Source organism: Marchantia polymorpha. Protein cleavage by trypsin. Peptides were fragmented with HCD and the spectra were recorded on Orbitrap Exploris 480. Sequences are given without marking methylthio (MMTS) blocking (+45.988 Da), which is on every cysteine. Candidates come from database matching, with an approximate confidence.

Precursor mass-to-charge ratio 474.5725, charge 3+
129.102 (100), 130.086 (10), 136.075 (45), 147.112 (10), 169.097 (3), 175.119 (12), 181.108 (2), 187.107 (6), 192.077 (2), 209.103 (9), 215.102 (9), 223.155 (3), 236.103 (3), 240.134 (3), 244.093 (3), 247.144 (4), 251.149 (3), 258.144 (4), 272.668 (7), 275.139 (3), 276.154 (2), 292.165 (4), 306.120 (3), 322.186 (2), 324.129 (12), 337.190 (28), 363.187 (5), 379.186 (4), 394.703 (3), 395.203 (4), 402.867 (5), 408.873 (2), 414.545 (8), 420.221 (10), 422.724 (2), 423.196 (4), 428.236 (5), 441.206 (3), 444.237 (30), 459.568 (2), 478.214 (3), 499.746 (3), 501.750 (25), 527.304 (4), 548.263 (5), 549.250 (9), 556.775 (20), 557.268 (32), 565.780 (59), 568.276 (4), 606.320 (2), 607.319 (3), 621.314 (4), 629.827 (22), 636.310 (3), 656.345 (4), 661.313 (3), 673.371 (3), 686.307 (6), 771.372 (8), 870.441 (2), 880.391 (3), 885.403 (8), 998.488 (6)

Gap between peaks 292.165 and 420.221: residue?
The gap comes to 128.056. The residue that fits is glutamine (Q), residue mass 128.059.

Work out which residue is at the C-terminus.
Arginine [R].

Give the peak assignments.
175.12 → y_1
272.67 → y_4++
673.37 → y_5
337.19 → y_5++
394.70 → y_6++
444.24 → y_7++
501.75 → y_8++
565.78 → y_9++
629.83 → y_10++
292.17 → b_2
420.22 → b_3
428.24 → y_3-NH3
527.30 → y_4-NH3
656.35 → y_5-NH3
771.37 → y_6-NH3
870.44 → y_7-NH3
556.78 → y_9-H2O++
557.27 → y_9-NH3++
621.31 → y_10-NH3++
275.14 → b_2-NH3
244.09 → int(QD)
136.08 → immonium Y

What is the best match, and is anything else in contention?
YKQDVDEVNRR 0.99
Probably co-isolated: VDAHIAQHADSEK, charge 3, m/z 474.23; its peaks: y_1 147.11, b_2 215.10, y_2 276.15, y_3 363.19, b_4 423.20, y_4 478.21, y_5 549.25, b_6 607.32, y_6 686.31, y_8 885.40, y_9 998.49